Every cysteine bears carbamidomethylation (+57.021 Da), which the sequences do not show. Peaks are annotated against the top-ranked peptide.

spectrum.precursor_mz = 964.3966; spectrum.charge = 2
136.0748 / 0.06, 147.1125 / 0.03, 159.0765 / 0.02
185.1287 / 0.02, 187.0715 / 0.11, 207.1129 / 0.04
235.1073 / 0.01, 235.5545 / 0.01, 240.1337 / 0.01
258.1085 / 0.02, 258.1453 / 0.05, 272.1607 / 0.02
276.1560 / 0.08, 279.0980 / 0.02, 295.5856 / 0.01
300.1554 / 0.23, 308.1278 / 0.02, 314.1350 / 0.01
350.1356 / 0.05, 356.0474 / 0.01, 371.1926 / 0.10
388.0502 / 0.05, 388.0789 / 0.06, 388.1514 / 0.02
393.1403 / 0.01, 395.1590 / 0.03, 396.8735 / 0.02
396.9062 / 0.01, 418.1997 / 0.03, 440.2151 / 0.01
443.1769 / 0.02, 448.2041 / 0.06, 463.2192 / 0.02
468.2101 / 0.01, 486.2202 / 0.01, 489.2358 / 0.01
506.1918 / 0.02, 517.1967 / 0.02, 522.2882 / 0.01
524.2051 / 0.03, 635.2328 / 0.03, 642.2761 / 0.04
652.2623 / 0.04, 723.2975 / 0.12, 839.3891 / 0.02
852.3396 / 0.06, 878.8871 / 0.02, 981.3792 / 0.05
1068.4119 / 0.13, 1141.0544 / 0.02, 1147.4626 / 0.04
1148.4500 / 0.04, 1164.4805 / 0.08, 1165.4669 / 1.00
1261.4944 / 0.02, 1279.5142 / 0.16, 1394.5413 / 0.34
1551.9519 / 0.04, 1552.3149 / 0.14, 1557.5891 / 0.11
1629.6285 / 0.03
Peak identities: nothing assigned
Proposed peptides: no peptide assigned
Observed mass: 1926.779 Da

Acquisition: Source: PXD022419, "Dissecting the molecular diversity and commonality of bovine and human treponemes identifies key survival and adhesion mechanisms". Sample details: organism: Treponema phagedenis; material: cell pellet. Digest: trypsin. Instrument: Q Exactive.